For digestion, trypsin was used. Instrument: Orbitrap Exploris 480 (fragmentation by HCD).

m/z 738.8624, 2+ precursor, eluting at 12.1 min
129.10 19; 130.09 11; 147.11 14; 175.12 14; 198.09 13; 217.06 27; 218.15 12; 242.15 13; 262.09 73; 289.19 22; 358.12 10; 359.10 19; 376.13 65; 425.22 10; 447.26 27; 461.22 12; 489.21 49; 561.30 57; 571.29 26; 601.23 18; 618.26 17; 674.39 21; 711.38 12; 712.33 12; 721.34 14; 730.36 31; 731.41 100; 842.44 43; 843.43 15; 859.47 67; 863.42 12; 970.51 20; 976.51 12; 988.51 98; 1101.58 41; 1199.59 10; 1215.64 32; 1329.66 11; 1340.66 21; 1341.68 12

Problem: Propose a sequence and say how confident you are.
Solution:
- M(+15.99)NNLEQGINGTAAK (almost certain)

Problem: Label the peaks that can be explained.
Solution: y1-H2O (129.10), y1-NH3 (130.09), y1 (147.11), b2-CH4SO (198.09), y2 (218.15), b2 (262.09), y3 (289.19), b3-H2O (358.12), b3-NH3 (359.10), b3 (376.13), b4-CH4SO (425.22), y5 (447.26), a4 (461.22), b4 (489.21), y6 (561.30), b5-NH3 (601.23), b5 (618.26), y7 (674.39), precursor-NH3^2 (730.36), y8 (731.41), y9-NH3 (842.44), y9 (859.47), y10-H2O (970.51), y10 (988.51), y11 (1101.58), y12 (1215.64)